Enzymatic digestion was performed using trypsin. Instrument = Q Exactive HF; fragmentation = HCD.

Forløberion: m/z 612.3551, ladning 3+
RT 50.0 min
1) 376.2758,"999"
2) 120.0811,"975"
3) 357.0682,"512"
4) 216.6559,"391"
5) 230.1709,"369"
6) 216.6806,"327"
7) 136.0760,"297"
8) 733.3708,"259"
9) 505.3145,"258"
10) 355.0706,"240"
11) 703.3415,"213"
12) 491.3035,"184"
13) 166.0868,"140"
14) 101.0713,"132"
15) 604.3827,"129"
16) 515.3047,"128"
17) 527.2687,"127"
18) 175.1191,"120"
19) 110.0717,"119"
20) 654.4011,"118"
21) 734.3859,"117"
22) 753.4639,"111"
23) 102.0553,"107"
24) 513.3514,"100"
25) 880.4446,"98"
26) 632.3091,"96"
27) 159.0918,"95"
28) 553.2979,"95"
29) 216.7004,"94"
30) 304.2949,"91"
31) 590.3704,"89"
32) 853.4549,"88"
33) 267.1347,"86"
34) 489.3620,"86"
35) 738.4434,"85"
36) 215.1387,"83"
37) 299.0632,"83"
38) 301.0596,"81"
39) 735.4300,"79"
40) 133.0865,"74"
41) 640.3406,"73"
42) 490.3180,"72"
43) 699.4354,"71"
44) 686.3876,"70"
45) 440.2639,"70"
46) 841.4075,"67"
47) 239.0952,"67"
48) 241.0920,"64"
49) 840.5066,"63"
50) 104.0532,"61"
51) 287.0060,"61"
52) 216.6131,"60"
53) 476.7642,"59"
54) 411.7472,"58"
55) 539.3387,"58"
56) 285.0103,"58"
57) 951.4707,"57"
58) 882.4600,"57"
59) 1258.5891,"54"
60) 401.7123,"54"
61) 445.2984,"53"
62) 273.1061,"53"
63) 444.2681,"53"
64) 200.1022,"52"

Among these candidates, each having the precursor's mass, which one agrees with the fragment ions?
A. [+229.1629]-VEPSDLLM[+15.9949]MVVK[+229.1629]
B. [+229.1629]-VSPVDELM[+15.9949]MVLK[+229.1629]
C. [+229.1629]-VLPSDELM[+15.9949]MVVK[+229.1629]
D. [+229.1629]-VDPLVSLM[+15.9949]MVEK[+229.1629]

D, that is, [+229.1629]-VDPLVSLM[+15.9949]MVEK[+229.1629].

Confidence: 90%
Could also be: [+229.1629]-VDPLVSLMM[+15.9949]VEK[+229.1629] (10%)
Marked peaks (top candidate): y1 at 376.2758 | y2 at 505.3145 | y3 at 604.3827 | y4 at 735.4300 | y5 at 882.4600 | b2 at 444.2681 | b4 at 654.4011 | b5 at 753.4639 | b6 at 840.5066 | immonium E at 102.0553 | immonium M at 104.0532 | intact tag at 230.1709